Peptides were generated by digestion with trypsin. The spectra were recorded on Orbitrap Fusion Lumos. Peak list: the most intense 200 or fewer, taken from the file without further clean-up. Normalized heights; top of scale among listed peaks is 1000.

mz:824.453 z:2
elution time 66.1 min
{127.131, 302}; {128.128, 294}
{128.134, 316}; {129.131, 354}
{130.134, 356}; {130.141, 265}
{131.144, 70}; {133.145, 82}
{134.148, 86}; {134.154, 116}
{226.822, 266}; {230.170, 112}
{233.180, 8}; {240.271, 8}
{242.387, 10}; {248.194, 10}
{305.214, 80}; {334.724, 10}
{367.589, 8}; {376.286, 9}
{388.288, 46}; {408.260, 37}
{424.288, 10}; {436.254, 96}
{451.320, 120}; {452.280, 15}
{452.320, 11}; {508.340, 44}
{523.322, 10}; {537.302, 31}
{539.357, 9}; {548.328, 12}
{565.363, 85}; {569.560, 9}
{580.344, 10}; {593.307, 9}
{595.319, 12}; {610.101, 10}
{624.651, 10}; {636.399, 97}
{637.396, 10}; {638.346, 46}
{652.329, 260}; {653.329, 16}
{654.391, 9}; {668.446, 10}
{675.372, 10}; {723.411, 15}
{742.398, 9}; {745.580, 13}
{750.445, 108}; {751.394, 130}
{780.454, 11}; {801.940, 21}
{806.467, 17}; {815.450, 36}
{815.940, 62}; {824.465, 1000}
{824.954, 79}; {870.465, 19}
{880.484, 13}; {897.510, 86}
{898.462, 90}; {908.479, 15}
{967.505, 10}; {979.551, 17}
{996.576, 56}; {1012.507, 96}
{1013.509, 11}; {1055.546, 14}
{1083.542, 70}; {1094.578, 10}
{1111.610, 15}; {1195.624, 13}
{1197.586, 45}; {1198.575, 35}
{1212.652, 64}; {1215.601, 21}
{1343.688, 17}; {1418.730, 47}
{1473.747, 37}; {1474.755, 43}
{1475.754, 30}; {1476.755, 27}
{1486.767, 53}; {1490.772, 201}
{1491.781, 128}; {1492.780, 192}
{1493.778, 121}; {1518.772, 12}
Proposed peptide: (tmtpro)-MTDVFNANK(tmtpro)
Confidence: very strong, 99%
Modified residues: a TMTpro tag on the N-terminus and a TMTpro tag on K9
Backbone bonds with an ion: 8 of 8
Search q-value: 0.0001
Neutral mass: 1646.891 Da
Order taken from the database: none
Interpreted peaks: 127.131 reporter, 128.128 reporter, 128.134 reporter, 129.131 reporter, 130.134 reporter, 130.141 reporter, 131.144 reporter, 133.145 reporter, 134.148 reporter, 134.154 reporter, 305.214 cleaved tag, 408.260 a1, 436.254 b1, 451.320 y1, 452.320 y1 M+1, 537.302 b2, 565.363 y2, 636.399 y3, 652.329 b3, 653.329 b3 M+1, 750.445 y4, 751.394 b4, 815.450 prec-H2O++, 815.940 prec-NH3++, 870.465 a5, 880.484 y5-NH3, 897.510 y5, 898.462 b5, 979.551 y6-NH3, 996.576 y6, 1012.507 b6, 1013.509 b6 M+1, 1055.546 a7, 1083.542 b7, 1094.578 y7-NH3, 1111.610 y7, 1195.624 y8-NH3, 1197.586 b8, 1212.652 y8